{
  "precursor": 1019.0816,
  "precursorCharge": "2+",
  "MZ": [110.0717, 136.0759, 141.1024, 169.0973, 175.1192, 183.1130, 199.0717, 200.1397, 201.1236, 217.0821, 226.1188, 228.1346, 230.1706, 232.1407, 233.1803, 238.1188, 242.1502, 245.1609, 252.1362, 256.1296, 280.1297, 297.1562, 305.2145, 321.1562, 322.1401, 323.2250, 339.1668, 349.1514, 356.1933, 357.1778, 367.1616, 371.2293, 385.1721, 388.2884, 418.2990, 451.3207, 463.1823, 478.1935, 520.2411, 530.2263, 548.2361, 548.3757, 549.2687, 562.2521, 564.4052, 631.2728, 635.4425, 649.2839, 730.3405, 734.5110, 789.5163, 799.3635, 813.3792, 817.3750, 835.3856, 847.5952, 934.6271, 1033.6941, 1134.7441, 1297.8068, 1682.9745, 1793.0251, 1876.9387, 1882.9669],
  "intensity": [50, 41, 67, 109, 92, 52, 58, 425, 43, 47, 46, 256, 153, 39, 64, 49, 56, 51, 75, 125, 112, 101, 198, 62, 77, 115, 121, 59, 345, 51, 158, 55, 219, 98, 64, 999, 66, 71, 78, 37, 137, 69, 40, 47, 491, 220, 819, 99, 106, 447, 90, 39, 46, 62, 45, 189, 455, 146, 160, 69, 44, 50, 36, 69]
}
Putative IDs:
1. NLQPASEYTVSLVAIK(tmtpro) 0.99
Modified residues: a TMTpro tag on K16; Chemical formula: C86[13C]7H154N20[15N]2O28; Monoisotopic mass: 2036.1478 Da; Precursor error: +0.4 ppm; Source protein: Fibronectin (FN1, P02751); Protein's organism: Homo sapiens; Neutral mass: 2036.149 Da; Order taken from the database: N1-L2, P4-E7
Explained peaks: 451.3207 y(1), 564.4052 y(2), 635.4425 y(3), 734.5110 y(4), 847.5952 y(5), 934.6271 y(6), 1033.6941 y(7), 1134.7441 y(8), 1297.8068 y(9), 228.1346 b(2), 356.1933 b(3), 339.1668 b(3)-NH3, 200.1397 a(2), 141.1024 int(PA-CO), 169.0973 int(PA), 183.1130 int(TV-H2O), 199.0717 int(SE-H2O), 201.1236 int(TV), 217.0821 int(SE), 226.1188 int(QP), 238.1188 int(PAS-H2O), 242.1502 int(LQ), 256.1296 int(PAS), 297.1562 int(QPA), 371.2293 int(SLVA), 385.1721 int(PASE), 548.2361 int(PASEY), 649.2839 int(PASEYT), 136.0759 Imm-Y, 305.2145 cleaved tag

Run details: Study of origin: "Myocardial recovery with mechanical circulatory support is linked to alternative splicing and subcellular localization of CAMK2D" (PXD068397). The sample analysed here came from Homo sapiens. The enzyme used for digestion was trypsin. The instrument in this experiment was Q Exactive HF-X. The peak lists were processed by MaxQuant, which moves fragments of known charge to their 1+ m/z.